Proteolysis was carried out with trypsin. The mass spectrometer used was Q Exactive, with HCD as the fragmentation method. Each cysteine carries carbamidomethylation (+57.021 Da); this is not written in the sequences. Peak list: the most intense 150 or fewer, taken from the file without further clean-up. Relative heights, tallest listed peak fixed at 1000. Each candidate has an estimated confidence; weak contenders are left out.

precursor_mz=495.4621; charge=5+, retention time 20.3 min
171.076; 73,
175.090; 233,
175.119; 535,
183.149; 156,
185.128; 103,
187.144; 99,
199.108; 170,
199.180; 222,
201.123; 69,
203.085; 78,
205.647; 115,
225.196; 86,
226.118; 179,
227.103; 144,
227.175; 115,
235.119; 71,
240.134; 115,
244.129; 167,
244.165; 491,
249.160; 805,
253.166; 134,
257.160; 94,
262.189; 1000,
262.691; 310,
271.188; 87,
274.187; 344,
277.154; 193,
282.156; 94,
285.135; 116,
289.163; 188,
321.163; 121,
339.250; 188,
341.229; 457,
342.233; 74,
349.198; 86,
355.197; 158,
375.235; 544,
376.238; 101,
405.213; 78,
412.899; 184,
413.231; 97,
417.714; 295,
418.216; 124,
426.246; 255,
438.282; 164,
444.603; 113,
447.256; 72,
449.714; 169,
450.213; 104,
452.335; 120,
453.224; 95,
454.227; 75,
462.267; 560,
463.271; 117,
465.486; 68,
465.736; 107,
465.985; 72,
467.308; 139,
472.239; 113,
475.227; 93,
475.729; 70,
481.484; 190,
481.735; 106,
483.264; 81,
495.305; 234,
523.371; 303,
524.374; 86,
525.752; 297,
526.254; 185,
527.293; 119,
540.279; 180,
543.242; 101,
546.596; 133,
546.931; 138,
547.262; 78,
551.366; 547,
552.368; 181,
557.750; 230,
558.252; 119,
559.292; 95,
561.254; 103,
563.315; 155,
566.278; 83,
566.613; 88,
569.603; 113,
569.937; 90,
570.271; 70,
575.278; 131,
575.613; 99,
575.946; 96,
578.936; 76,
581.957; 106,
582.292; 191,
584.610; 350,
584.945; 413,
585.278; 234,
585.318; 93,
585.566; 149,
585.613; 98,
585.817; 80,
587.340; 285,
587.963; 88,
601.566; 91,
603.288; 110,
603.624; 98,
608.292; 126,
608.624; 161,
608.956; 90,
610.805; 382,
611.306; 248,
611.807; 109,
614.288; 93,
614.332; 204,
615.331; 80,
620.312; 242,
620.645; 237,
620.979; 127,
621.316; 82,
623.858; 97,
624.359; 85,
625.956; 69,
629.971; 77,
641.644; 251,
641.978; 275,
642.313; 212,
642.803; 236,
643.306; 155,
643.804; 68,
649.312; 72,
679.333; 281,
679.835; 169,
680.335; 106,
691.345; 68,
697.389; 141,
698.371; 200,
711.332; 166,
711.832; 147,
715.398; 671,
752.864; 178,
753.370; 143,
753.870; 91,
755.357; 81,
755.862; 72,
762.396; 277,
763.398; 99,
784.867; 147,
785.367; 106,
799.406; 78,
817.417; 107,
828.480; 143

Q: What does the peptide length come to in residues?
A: 20 residues in total.

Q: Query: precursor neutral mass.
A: Applying (m/z − 1.00728) × 5 yields 2472.274 Da.

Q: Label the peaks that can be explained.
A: 175.12 is y(1) +R; 321.16 is y(4)++ +M(+15.99)RY; 449.71 is y(6)++ +QE; 557.75 is y(8)++ +TD; 614.29 is y(9)++ +L; 642.80 is y(10)++ +G; 711.33 is y(11)++ +H; 784.87 is y(12)++ +F; 566.28 is y(13)+++ +K; 641.64 is y(15)+++ +PE; 679.33 is y(16)+++ +L; 185.13 is b(2) +AL; 341.23 is b(3) +R; 438.28 is b(4) +P; 551.37 is b(5) +L; 623.86 is b(11)++; 289.16 is y(4)-CH4SO++; 417.71 is y(6)-CH4SO++; 525.75 is y(8)-CH4SO++; 582.29 is y(9)-CH4SO++; 610.81 is y(10)-CH4SO++; 752.86 is y(12)-CH4SO++; 523.37 is a(5); 342.23 is b(3) isotope; 418.22 is y(6)-CH4SO++ isotope; 450.21 is y(6)++ isotope; 524.37 is a(5) isotope; 526.25 is y(8)-CH4SO++ isotope; 552.37 is b(5) isotope; 558.25 is y(8)++ isotope; 566.61 is y(13)+++ isotope; 611.31 is y(10)-CH4SO++ isotope; 611.81 is y(10)-CH4SO++ 2nd isotope; 624.36 is b(11)++ isotope; 641.98 is y(15)+++ isotope; 642.31 is y(15)+++ 2nd isotope; 643.31 is y(10)++ isotope; 643.80 is y(10)++ 2nd isotope; 711.83 is y(11)++ isotope; 753.37 is y(12)-CH4SO++ isotope; 753.87 is y(12)-CH4SO++ 2nd isotope; 785.37 is y(12)++ isotope

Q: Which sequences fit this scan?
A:
- ALRPLPEKFHGLTDQEM(+15.99)RYR: high, 99%
Probable co-eluting peptide: AMDKIFTLHADHEQNASTSTVR (5+), giving 203.09 is b(2); 274.19 is y(2); 375.24 is y(3); 462.27 is y(4); 559.29 is b(5); 563.32 is y(5)